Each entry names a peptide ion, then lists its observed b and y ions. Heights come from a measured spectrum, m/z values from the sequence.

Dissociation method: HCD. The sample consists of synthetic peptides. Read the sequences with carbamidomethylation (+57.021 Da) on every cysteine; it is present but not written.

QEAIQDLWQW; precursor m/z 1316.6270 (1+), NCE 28
<peaks>
258.108=24 b2,
329.146=56 b3,
333.156=29 y2,
442.230=53 b4,
519.235=27 y3,
570.288=35 b5,
632.319=5 y4,
685.315=97 b6,
747.346=4 y5,
798.399=100 b7,
875.405=30 y6,
984.479=79 b8,
988.489=8 y7,
1059.526=4 y8,
1112.537=64 b9
</peaks>

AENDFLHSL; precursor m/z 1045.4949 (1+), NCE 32
<peaks>
201.087=11 b2,
219.134=3 y2,
315.130=3 b3,
356.193=100 y3,
430.157=34 b4,
469.277=16 y4,
577.225=24 b5,
616.345=8 y5,
690.309=17 b6,
731.372=4 y6,
827.368=44 b7,
845.415=7 y7,
914.400=25 b8
</peaks>

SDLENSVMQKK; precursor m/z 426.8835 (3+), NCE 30
<peaks>
147.113=42 y1,
203.066=58 b2,
275.208=35 y2,
316.150=9 b3,
317.191=3 y5++,
360.707=11 y6++,
403.266=19 y3,
417.729=36 y7++,
445.193=3 b4,
482.250=44 y8++,
534.307=100 y4,
538.792=55 y9++,
559.236=6 b5,
596.306=23 y10++,
633.375=33 y5,
646.268=8 b6,
720.407=41 y6,
834.450=71 y7,
963.493=31 y8
</peaks>

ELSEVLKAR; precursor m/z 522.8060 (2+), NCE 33
<peaks>
175.119=15 y1,
243.134=13 b2,
244.171=1 y4++,
246.156=22 y2,
293.705=8 y5++,
330.166=3 b3,
358.227=4 y6++,
374.251=26 y3,
401.743=31 y7++,
458.285=11 y8++,
459.209=3 b4,
487.335=54 y4,
558.277=2 b5,
586.404=42 y5,
715.446=24 y6,
802.478=100 y7,
870.493=1 b8,
915.562=3 y8
</peaks>

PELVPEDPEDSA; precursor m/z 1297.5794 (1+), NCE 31
<peaks>
227.103=66 b2,
340.187=100 b3,
439.255=26 b4,
518.209=72 y5,
859.332=82 y8
</peaks>

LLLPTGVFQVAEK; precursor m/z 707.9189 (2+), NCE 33
<peaks>
147.113=26 y1,
227.175=100 b2,
340.259=10 b3,
538.293=65 y10++,
574.320=7 y5,
594.835=11 y11++,
721.388=21 y6,
820.456=9 y7,
877.478=32 y8,
978.525=23 y9,
1075.578=81 y10,
1188.662=8 y11
</peaks>

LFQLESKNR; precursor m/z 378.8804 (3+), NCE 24
<peaks>
175.119=4 y1,
252.648=11 y4++,
261.160=5 b2,
289.162=5 y2,
317.169=2 y5++,
373.711=13 y6++,
389.218=5 b3,
417.257=5 y3,
437.741=35 y7++,
504.289=15 y4,
511.275=100 y8++,
633.331=27 y5,
746.416=37 y6,
874.474=1 y7
</peaks>

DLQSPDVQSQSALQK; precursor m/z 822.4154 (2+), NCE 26
<peaks>
147.113=6 y1,
229.118=19 b2,
275.171=8 y2,
357.177=38 b3,
388.255=10 y3,
444.209=37 b4,
459.293=6 y4,
541.262=1 b5,
546.325=12 y5,
600.815=43 y11++,
644.331=25 y12++,
656.289=1 b6,
674.383=5 y6,
708.360=15 y13++,
755.357=8 b7,
761.415=25 y7,
764.902=1 y14++,
883.416=4 b8,
889.474=27 y8,
970.448=1 b9,
988.542=8 y9,
1098.506=1 b10,
1103.569=7 y10,
1185.538=1 b11,
1200.622=100 y11,
1256.575=1 b12,
1287.654=49 y12,
1369.659=1 b13,
1415.713=2 y13
</peaks>

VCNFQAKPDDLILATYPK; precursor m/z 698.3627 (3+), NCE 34
<peaks>
147.113=29 y1,
244.166=100 y2,
260.106=34 b2,
374.149=12 b3,
407.229=20 y3,
508.277=16 y4,
521.218=5 b4,
579.314=24 y5,
588.261=3 b10++,
623.340=3 y11++,
649.276=2 b5,
687.387=4 y12++,
692.398=33 y6,
720.313=3 b6,
805.482=12 y7,
848.408=2 b7,
917.491=6 y16++,
997.506=6 y17++,
1148.620=2 y10,
1175.515=4 b10,
1245.672=29 y11,
1288.599=3 b11,
1373.767=4 y12,
1444.805=4 y13
</peaks>

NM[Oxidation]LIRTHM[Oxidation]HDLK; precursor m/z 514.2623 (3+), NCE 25
<peaks>
147.113=11 y1,
260.197=68 y2,
262.086=19 b2,
330.163=1 y5++,
375.170=5 b3,
375.224=1 y3,
441.734=3 b7++,
488.254=2 b4,
512.283=2 y4,
515.252=2 b8++,
527.267=9 y8++,
583.809=17 y9++,
640.351=56 y10++,
641.295=100 b10++,
644.355=1 b5,
659.318=3 y5,
697.837=11 b11++,
713.868=8 y11++,
882.461=1 b7,
897.425=1 y7,
1029.497=1 b8
</peaks>

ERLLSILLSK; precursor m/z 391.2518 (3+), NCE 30
<peaks>
147.113=38 y1,
230.660=9 y4++,
234.145=100 y2,
286.151=21 b2,
347.229=80 y3,
399.235=36 b3,
460.313=84 y4,
512.319=32 b4,
573.397=9 y5,
599.351=90 b5,
660.429=20 y6,
712.435=44 b6
</peaks>